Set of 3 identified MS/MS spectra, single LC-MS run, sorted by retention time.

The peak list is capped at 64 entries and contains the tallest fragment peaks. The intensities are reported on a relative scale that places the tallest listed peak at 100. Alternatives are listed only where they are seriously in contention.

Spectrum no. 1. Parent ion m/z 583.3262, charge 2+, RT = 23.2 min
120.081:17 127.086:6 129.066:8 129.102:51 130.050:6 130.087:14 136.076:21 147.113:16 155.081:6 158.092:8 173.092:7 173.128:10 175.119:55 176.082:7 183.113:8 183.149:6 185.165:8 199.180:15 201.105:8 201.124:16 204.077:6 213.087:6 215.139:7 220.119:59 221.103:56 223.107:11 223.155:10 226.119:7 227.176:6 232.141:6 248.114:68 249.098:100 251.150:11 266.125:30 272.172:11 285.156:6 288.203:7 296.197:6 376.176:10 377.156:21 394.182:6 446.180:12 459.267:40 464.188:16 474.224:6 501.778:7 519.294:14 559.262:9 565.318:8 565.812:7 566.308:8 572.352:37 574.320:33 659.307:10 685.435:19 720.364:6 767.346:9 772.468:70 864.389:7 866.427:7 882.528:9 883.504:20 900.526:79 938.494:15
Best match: QHQSLLGNIR - 0.99
Cleavages seen: 8 of 9
Interpreted peaks:
249.10 → b2-17
900.53 → y8
772.47 → y7
248.11 → b2-18
175.12 → y1
459.27 → y4
572.35 → y5
574.32 → precursor-18^2
266.13 → b2
377.16 → b3-17
883.50 → y8-17
685.44 → y6
464.19 → b4-17
201.12 → int(SL)
199.18 → int(LL-28)
519.29 → y9^2
376.18 → b3-18
173.13 → int(SL-28)
183.11 → int(SL-18)
158.09 → y1-17
288.20 → y2
227.18 → int(LL)
394.18 → b3
285.16 → int(LGN)

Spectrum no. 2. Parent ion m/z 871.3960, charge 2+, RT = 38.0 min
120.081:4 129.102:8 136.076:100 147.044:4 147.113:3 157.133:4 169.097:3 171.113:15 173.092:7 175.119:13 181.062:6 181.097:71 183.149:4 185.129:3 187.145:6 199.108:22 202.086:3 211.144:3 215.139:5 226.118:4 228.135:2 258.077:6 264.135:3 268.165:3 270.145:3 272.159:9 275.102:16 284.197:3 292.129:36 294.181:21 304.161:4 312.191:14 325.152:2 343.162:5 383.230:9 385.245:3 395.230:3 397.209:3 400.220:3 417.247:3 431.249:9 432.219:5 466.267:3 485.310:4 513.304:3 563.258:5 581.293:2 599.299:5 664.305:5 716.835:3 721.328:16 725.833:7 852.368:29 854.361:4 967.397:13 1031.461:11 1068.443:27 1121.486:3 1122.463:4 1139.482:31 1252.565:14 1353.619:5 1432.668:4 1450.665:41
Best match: YQPTLATDMGTMQER - 0.99
Cleavages seen: 13 of 14
Interpreted peaks:
136.08 → Y immonium
181.10 → int(PT-18)
1450.67 → y13
292.13 → b2
1139.48 → y10
852.37 → y7
1068.44 → y9
199.11 → int(PT)
294.18 → int(PTL-18)
275.10 → b2-17
721.33 → y6
171.11 → int(PT-28)
1252.57 → y11
312.19 → int(PTL)
175.12 → y1
967.40 → y8
383.23 → int(PTLA)
725.83 → y13^2
173.09 → int(AT)
187.15 → int(TL-28)
1353.62 → y12
563.26 → y4
215.14 → int(TL)
664.31 → y5
599.30 → int(PTLATD)
432.22 → y3
226.12 → int(QP)
157.13 → int(LA-28)
304.16 → y2
1122.46 → y10-17
185.13 → int(LA)
716.84 → y13-18^2
264.14 → a2

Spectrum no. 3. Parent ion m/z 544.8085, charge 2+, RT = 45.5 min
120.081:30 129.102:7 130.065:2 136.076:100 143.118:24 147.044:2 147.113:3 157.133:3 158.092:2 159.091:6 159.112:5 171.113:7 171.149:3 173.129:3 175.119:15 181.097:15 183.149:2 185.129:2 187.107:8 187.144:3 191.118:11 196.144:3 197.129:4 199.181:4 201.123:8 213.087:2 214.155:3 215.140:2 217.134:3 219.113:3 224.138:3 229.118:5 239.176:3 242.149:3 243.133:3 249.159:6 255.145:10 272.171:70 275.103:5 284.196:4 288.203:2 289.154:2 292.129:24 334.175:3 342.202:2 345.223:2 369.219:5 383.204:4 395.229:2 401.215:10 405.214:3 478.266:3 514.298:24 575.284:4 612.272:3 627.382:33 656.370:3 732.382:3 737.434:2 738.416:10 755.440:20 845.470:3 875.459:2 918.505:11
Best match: GLYQLLEPR - 0.99
Cleavages seen: 7 of 8
Interpreted peaks:
136.08 → Y immonium
272.17 → y2
627.38 → y5
514.30 → y4
292.13 → int(YQ)
143.12 → a2
755.44 → y6
175.12 → y1
918.51 → y7
738.42 → y6-17
255.15 → y2-17
401.22 → y3
171.11 → b2
369.22 → y6-18^2
383.20 → y3-18
214.16 → int(QL-28)
334.18 → b3
243.13 → int(LE)
242.15 → int(QL)
405.21 → int(LYQ)
737.43 → y6-18
158.09 → y1-17
215.14 → int(LE-28)

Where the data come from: The sample was sourced from Mus musculus. Experimental condition: material: kidney mitochondrial membranes; genotype: wild type; health: healthy; time: age 4-5 weeks. Peptides were generated by digestion with trypsin. Acquisition: HCD on Q Exactive HF.